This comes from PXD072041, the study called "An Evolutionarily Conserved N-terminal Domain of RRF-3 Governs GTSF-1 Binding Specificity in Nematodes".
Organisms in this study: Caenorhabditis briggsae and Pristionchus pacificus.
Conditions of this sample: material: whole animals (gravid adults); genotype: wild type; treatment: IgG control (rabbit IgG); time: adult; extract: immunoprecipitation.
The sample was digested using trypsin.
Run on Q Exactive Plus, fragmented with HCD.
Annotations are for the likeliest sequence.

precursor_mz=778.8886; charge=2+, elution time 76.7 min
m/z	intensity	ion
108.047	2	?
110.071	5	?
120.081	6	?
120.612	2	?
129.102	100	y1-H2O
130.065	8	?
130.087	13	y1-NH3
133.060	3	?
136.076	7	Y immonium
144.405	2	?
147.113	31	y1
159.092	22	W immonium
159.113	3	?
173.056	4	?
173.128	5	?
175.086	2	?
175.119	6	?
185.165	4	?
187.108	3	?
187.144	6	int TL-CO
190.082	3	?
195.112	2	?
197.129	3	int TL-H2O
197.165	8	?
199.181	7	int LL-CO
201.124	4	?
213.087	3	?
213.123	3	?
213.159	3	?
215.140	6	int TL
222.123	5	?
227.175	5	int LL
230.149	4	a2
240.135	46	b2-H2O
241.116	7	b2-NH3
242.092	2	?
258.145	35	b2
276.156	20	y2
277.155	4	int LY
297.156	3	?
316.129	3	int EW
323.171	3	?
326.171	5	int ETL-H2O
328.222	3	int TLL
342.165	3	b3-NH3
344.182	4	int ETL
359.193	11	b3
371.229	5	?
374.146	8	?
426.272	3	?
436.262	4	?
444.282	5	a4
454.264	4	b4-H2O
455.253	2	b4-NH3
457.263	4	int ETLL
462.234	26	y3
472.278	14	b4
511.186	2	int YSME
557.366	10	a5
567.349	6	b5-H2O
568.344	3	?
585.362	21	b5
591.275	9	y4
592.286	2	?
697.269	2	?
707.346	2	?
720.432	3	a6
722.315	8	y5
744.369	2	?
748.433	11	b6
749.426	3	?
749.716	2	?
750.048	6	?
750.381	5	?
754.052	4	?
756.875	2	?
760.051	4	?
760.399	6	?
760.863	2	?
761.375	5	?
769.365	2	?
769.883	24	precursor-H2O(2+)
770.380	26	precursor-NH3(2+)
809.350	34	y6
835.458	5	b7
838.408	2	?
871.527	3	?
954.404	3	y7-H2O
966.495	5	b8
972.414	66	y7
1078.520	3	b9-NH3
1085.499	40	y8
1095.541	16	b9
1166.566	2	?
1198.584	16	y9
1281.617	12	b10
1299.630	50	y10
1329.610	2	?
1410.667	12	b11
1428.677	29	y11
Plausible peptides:
* KETLLYSMEWEK | 99%
Modified residues: none
Elemental formula: C71H109N15O22S
Calculated mass: 1555.7592 Da
Mass error: +2.2 ppm
Explained intensity: 82%
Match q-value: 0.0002
Neutral mass: 1555.763 Da
Order not shown by the fragments: none